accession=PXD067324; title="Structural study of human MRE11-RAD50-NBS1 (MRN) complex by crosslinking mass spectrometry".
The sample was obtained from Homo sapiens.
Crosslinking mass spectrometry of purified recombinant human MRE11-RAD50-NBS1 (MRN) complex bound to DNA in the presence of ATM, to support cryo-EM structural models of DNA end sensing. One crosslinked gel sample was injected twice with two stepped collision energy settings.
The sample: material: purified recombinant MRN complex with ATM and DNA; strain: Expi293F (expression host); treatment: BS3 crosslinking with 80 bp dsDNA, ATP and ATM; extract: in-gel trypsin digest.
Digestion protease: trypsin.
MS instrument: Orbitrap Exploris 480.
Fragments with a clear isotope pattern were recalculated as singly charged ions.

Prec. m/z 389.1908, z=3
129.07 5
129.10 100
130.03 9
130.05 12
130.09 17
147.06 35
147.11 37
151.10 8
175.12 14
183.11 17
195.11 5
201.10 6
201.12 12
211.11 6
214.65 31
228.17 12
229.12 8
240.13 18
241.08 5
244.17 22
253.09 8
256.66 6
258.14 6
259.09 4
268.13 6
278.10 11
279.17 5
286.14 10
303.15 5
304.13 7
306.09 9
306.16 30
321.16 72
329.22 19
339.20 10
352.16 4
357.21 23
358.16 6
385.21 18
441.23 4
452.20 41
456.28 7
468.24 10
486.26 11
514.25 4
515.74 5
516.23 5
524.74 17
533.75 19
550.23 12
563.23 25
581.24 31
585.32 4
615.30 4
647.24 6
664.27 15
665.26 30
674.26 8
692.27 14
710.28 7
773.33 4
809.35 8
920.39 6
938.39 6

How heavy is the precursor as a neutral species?
It comes to 1164.551 Da, via (m/z − 1.00728) × 3.

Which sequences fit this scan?
VKEVEEMC[Propionamide]K
Chance of being right: 90%
Other possibilities: none in contention

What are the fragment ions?
y(1) (147.11), y(2) (321.16), y(3) (452.20), y(4) (581.24), y(5) (710.28), y(6) (809.35), y(7) (938.39), y(8)^2+ (533.75), b(2) (228.17), b(3) (357.21), b(4) (456.28), b(5) (585.32), y(1)-H2O (129.10), y(1)-NH3 (130.09), y(2)-H2O (303.15), y(2)-NH3 (304.13), y(4)-H2O (563.23), y(5)-H2O (692.27), y(7)-H2O (920.39), y(8)-H2O^2+ (524.74), b(3)-H2O (339.20), a(3) (329.22), internal-EV-CO (201.12), internal-EV-H2O (211.11), internal-EV (229.12), internal-KE-H2O (240.13), internal-EE-H2O (241.08), internal-KE (258.14), internal-EE (259.09), internal-MC[Propionamide]-CO (278.10), internal-MC[Propionamide] (306.09), internal-EVE (358.16), internal-KEVE (486.26)

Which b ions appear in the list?
b2, b3, b4 and b5.